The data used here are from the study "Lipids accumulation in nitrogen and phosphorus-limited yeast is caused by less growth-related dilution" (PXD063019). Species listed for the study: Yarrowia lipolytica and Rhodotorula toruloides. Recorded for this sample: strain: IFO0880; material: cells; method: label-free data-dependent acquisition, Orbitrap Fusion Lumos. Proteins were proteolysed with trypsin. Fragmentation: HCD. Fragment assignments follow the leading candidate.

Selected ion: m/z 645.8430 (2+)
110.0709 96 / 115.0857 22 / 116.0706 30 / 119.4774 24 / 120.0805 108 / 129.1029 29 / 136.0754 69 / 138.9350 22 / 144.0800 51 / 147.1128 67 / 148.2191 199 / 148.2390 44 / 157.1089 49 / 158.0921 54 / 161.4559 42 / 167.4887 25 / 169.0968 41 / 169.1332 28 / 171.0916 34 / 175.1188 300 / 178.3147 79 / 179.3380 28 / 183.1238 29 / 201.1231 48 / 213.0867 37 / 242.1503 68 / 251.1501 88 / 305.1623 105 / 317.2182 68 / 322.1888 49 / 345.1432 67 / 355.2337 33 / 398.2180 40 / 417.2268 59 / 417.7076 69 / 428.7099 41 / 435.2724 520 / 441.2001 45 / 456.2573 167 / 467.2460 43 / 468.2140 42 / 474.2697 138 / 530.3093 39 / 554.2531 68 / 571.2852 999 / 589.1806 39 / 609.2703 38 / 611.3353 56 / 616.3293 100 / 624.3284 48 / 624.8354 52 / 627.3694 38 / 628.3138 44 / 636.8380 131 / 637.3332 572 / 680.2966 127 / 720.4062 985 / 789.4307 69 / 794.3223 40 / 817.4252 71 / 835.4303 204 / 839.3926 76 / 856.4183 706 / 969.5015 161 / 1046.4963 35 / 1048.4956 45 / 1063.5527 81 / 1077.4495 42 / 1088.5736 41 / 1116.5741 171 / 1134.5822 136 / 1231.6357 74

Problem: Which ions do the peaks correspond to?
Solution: 175.1188 y1; 322.1888 y2; 435.2724 y3; 720.4062 y6; 835.4303 y7; 1063.5527 y9; 1134.5822 y10; 456.2573 b4; 571.2852 b5; 856.4183 b8; 428.7099 b8 2+; 969.5015 b9; 1116.5741 b10; 157.1089 y1-H2O; 158.0921 y1-NH3; 305.1623 y2-NH3; 817.4252 y7-H2O; 554.2531 b5-NH3; 839.3926 b8-NH3; 1088.5736 a10; 636.8380 parent-H2O 2+; 637.3332 parent-NH3 2+; 120.0805 immonium F

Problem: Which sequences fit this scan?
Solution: RAVEN[Deamidated]GLDIFR
Reliability: secure

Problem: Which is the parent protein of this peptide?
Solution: Pyruvate carboxylase (RHTO0S_04e00980g, A0A061ANB3, Rhodotorula toruloides), residues 676 to 686; it is shared, with other genes numbering 2.

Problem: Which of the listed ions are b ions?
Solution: b4, b5, b8, b9 and b10.

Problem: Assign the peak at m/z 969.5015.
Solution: Assignment for m/z 969.5015: b9, i.e. the first 9 residues (RAVENGLDI), charge 1+.